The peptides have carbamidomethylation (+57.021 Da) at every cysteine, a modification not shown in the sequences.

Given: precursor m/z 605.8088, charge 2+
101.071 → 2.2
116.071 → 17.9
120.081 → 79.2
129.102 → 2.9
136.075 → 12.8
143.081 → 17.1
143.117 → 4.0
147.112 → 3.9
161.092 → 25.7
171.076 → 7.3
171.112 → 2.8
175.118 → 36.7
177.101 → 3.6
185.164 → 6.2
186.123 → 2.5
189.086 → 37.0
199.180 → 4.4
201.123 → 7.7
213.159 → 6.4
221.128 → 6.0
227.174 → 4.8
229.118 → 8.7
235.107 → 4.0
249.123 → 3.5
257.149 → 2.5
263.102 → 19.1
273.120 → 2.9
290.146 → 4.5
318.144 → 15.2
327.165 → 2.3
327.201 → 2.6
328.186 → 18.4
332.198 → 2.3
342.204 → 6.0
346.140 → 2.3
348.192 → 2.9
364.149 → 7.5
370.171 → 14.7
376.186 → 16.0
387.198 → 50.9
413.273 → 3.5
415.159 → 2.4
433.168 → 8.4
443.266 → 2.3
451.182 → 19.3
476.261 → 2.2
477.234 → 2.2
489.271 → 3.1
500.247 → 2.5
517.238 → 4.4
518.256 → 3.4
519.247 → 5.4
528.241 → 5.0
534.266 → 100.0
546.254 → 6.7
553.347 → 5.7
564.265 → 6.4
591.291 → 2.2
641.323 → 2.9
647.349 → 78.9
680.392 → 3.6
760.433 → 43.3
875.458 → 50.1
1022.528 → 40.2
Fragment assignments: 175.118 y(1), 290.146 y(2), 387.198 y(3), 534.266 y(4), 647.349 y(5), 760.433 y(6), 875.458 y(7), 1022.528 y(8), 189.086 b(2), 451.182 b(4), 564.265 b(5), 273.120 y(2)-NH3, 370.171 y(3)-NH3, 517.238 y(4)-NH3, 171.076 b(2)-H2O, 318.144 b(3)-H2O, 433.168 b(4)-H2O, 546.254 b(5)-H2O, 161.092 a(2), 199.180 int LL-CO, 201.123 int DL-CO, 221.128 int TF-CO, 227.174 int LL, 229.118 int DL, 235.107 int FD-CO, 249.123 int TF, 263.102 int FD, 342.204 int DLL, 346.140 int TFD-H2O, 364.149 int TFD, 376.186 int FDL, 477.234 int TFDL, 489.271 int FDLL, 120.081 imm F
ID: STFDLLFPDR [0.99]
Modifications: none
Molecular formula: C56H83N13O17
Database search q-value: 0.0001
Observed mass: 1209.603 Da
Order not shown by the fragments: S1-T2

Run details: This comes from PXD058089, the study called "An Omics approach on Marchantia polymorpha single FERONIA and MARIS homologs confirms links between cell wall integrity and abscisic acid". The analysed material came from Marchantia polymorpha. Sample details: run type: fraction series; material: thallus with rhizoids; pooled conditions: Tak-1, Tak-2, Mpfer-1, Mpmri-1; extract: strong cation exchange fractionation; fraction: SCX fraction 7. Enzyme: trypsin. The peptide ions were fragmented by HCD; the mass spectrometer was Q Exactive Plus.